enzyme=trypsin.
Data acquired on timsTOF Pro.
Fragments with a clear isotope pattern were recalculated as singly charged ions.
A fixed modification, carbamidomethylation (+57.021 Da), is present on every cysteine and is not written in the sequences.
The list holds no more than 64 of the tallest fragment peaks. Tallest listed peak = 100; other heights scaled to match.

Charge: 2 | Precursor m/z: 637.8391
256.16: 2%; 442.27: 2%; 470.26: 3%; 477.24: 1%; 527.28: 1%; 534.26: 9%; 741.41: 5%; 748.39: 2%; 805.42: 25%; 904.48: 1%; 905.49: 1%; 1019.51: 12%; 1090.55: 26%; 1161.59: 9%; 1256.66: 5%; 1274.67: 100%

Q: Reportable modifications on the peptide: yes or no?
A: Yes. Modification list: hydroxyisobutyrylation on K7.

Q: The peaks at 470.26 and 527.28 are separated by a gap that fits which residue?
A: The step is 57.02; glycine (G) has residue mass 57.02 and matches it.

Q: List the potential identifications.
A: LAADVGK(hib)GSSQR
How sure: 0.90

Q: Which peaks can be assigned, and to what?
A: 477.24: y4; 534.26: y5 +G; 748.39: y6 +K(hib); 805.42: y7 +G; 904.48: y8 +V; 1019.51: y9 +D; 1090.55: y10 +A; 1161.59: y11 +A; 256.16: b3 +LAA; 470.26: b5 +DV; 527.28: b6 +G; 741.41: b7 +K(hib); 442.27: a5; 1274.67: prec

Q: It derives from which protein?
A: ADP/ATP translocase 1 (Slc25a4, P48962), residues 141 to 152.

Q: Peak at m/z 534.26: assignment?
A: m/z 534.26 corresponds to y5, i.e. the last 5 residues (GSSQR), charge 1+.

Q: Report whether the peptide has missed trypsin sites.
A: None present.